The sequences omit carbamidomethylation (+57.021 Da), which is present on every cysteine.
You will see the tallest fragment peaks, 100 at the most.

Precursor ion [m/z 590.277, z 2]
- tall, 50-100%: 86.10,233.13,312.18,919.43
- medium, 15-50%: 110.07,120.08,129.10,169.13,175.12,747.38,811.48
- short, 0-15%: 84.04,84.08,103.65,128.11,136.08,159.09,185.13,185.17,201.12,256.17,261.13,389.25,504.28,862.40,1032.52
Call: M(ox)LDHYQQTK
How sure: 0.90
Modifications: oxidation on M1
Calculated mass: 1178.5390 Da
Cleavages seen: 3 of 8
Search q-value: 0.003
Neutral mass: 1178.539 Da
Order not shown by the fragments: D3-Y5, Q6-K9
Matched peaks:
504.28: y(4)
919.43: y(7)
1032.52: y(8)
261.13: b(2)
129.10: y(1)-H2O
233.13: a(2)
84.04: imm(Q-NH3)
84.08: imm(K-NH3)
86.10: imm(L/I)
110.07: imm(H)
136.08: imm(Y)

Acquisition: Organism of origin: Microbacterium sp. Sample details: strain: HG3. Proteins were cut into peptides with trypsin. The instrument was Q Exactive HF.